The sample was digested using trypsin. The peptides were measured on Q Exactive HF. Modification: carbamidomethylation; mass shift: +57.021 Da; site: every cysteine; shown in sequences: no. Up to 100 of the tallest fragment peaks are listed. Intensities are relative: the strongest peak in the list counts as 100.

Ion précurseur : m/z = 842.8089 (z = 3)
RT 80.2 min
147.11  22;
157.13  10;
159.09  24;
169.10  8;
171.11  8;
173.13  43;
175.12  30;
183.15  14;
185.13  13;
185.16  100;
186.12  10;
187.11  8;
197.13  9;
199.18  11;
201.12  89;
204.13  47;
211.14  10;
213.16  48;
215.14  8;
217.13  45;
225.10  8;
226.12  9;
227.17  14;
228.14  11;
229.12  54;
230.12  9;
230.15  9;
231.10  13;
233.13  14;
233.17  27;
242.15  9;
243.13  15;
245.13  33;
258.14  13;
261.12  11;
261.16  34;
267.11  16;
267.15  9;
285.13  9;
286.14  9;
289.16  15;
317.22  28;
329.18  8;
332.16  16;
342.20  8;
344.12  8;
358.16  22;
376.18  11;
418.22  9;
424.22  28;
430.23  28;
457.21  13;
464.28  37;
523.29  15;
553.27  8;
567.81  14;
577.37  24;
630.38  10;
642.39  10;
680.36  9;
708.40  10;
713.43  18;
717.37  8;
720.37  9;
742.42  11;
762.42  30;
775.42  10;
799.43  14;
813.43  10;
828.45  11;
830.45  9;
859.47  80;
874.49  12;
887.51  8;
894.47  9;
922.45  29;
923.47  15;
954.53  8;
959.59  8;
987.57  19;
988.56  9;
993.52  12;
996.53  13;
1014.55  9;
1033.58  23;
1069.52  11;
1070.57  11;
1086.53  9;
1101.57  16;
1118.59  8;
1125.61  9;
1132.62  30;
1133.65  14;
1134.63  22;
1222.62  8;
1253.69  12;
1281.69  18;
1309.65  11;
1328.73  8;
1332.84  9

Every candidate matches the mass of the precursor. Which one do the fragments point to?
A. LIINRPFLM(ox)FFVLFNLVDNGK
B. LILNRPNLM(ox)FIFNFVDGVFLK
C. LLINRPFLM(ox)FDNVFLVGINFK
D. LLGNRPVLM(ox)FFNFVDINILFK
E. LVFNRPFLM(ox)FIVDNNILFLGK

E, namely LVFNRPFLM(ox)FIVDNNILFLGK. In terms of matched b and y ions, the counts are 3 for A, 3 for B, 3 for C, 3 for D and 14 for E.

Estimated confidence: very likely, 90%
Interpreted peaks: y1 147.11, a2 185.16, y2-H2O 186.12, y2-NH3 187.11, y2 204.13, b2 213.16, y3 317.22, internal-DNN 344.12, internal-FNR 418.22, internal-DNNI 457.21, y4 464.28, b9++ 567.81, y5 577.37, b5 630.38, b7 874.49, a8 959.59, b8 987.57, y9 1033.58, y10 1132.62, b9 1134.63, a10 1253.69, b10 1281.69